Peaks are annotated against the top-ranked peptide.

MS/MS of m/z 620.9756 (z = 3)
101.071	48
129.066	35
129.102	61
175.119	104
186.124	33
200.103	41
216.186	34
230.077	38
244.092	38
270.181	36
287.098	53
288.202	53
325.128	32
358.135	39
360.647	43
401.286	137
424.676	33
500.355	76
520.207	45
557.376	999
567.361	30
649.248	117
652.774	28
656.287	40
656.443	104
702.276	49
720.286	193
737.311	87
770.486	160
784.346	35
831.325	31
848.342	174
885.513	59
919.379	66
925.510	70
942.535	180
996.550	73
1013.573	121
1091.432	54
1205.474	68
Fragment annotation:
mz,ion
557.376,y5
720.286,b6
942.535,y9
848.342,b7
770.486,y7
401.286,y3
1013.573,y10
649.248,b5
656.443,y6
175.119,y1
500.355,y4
996.550,y10-NH3
925.510,y9-NH3
1205.474,b11
919.379,b8
885.513,y8
1091.432,b10
287.098,GDN internal
288.202,y2
702.276,b6-H2O
101.071,imm. Q
520.207,b4
360.647,b6 2+
200.103,AQ internal
656.287,b6-CH4SO
358.135,AGDN internal
244.092,AGD internal
230.077,DN internal
270.181,GVL internal
129.066,AG internal
784.346,b7-CH4SO
424.676,b7 2+
325.128,b5 2+
831.325,b7-NH3
652.774,b12 2+
Potential peptides:
  KEM(ox)DEAQAGDNVGVLLR, probability 99%
Modifications: oxidation on M3
Formula: C76H129N23O29S
Calculated mass: 1859.9047 Da
Mass error: +0.1 ppm
Intensity explained: 93%
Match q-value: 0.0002
From protein: Elongation factor Tu (tuf, B9L7I8)
Neutral mass: 1859.905 Da

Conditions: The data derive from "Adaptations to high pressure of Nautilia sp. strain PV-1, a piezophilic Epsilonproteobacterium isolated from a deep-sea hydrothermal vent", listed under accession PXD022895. The sample comes from Nautilia sp. PV-1. Cells lysed in Laemmli buffer with sonication and urea, SDS-PAGE gel bands trypsin-digested, peptides desalted on a precolumn and separated on a 75 µm nano column; label-free spectral counting on Q Exactive HF with nanoelectrospray. Sample details: strain: PV-1; material: cells; genome: NZ_CP026530. Digestion enzyme: trypsin. Acquired on Q Exactive HF.